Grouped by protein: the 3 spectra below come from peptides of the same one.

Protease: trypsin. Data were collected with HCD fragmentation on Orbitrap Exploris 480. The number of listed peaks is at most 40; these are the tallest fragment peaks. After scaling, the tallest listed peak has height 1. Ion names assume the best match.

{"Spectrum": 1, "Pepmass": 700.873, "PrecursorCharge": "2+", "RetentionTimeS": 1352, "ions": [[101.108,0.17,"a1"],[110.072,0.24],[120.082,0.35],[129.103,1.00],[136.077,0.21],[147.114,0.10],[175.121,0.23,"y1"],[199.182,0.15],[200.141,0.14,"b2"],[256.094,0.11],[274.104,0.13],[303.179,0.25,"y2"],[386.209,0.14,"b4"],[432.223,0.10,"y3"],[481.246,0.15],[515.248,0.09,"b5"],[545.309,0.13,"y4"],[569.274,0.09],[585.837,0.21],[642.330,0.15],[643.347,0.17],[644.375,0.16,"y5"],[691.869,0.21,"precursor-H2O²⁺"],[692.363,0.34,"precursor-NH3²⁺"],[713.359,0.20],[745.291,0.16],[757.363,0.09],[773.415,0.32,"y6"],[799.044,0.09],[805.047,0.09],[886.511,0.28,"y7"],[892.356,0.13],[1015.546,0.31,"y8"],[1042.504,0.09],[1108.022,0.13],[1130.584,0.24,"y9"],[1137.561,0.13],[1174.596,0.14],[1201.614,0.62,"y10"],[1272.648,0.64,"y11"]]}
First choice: KAADELEVIEQR
Match confidence: 0.99
Lower-ranked matches: none

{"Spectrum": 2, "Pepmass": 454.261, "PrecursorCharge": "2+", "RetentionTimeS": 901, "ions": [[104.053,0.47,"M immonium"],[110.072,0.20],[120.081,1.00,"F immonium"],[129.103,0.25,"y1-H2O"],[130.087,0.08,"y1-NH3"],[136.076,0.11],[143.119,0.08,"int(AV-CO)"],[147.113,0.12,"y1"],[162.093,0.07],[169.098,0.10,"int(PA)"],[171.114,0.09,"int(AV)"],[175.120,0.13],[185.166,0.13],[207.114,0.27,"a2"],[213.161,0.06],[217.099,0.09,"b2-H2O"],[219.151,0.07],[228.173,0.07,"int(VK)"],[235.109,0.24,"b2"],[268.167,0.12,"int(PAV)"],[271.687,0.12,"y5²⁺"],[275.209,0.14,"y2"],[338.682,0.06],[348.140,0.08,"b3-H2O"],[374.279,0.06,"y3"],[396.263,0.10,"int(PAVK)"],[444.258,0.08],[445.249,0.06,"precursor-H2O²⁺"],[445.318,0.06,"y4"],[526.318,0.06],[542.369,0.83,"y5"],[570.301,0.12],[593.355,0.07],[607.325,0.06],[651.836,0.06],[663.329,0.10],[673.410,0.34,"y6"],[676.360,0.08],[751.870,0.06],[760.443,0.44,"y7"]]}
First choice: FSMPAVKK
Match confidence: 0.99
Lower-ranked matches: none

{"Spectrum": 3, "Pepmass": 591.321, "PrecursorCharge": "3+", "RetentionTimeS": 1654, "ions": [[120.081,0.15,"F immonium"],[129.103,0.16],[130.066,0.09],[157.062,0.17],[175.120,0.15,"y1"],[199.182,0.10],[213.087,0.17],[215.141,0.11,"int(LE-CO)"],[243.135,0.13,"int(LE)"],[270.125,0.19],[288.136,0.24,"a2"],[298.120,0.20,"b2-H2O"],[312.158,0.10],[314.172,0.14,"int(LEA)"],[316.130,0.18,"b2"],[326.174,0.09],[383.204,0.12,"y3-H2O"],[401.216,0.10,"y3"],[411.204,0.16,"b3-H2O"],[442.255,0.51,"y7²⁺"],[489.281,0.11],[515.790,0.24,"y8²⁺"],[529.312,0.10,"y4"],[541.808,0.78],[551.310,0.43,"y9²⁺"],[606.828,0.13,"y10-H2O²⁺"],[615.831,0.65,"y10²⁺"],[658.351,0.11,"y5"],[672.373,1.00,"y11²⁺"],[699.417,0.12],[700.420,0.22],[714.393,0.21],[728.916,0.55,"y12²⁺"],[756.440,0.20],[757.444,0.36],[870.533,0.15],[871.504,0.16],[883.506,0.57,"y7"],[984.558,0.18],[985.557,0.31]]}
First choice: EWILEAFPKEKPER
Match confidence: 0.99
Lower-ranked matches: none
Probably mixed in: VPDLGPLVGASR (2+), giving 312.16: b3 | 489.28: y5 | 699.42: y7 | 756.44: y8 | 984.56: y10

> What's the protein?
Mobilization protein (C3Y92_20595, A0A4P6HVX8, Solidesulfovibrio carbinolicus).

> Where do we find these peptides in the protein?
KAADELEVIEQR (25-36), FSMPAVKK (68-75), EWILEAFPKEKPER (76-89).

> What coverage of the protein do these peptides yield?
34/102 residues (33%).